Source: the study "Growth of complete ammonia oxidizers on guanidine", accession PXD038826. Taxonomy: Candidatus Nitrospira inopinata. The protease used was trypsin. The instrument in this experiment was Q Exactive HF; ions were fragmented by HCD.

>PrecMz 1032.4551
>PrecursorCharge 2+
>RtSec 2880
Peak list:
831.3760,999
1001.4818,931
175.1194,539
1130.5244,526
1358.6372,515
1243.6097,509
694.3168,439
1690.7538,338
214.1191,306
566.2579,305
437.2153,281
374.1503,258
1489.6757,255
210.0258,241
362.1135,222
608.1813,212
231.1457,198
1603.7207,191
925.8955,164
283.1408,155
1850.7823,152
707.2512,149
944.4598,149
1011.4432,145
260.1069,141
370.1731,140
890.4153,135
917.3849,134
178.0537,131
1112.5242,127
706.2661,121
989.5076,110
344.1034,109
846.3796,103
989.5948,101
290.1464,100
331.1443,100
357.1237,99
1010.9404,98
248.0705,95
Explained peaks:
| m/z | ion |
|---|---|
| 175.12 | y1 |
| 290.15 | y2 |
| 437.22 | y3 |
| 566.26 | y4 |
| 694.32 | y5 |
| 831.38 | y6 |
| 944.46 | y7 |
| 1001.48 | y8 |
| 1130.52 | y9 |
| 1243.61 | y10 |
| 1358.64 | y11 |
| 1489.68 | y12 |
| 1603.72 | y13 |
| 1690.75 | y14 |
| 1850.78 | y15 |
| 925.90 | y15++ |
| 214.12 | b2 |
| 374.15 | b3 |
| 706.27 | b6 |
| 1112.52 | y9-H2O |
| 917.38 | y15-NH3++ |
| 248.07 | internal-C[+57.0215]S |
| 260.11 | internal-VC[+57.0215] |
| 344.10 | internal-C[+57.0215]SN-H2O |
| 362.11 | internal-C[+57.0215]SN |
Putative IDs:
* [+43.0058]-AVC[+57.0215]SNMDLEGIHQEFDR, 85%
Chemical formula: C84H130N26O31S2; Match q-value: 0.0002; Source protein: Putative Ferredoxin-NADP(+) reductase (NITINOP_2791, A0A0S4KTH1); Organism: Candidatus Nitrospira; Precursor neutral mass: 2062.896 Da; Order not fixed by the main ion series: A1-V2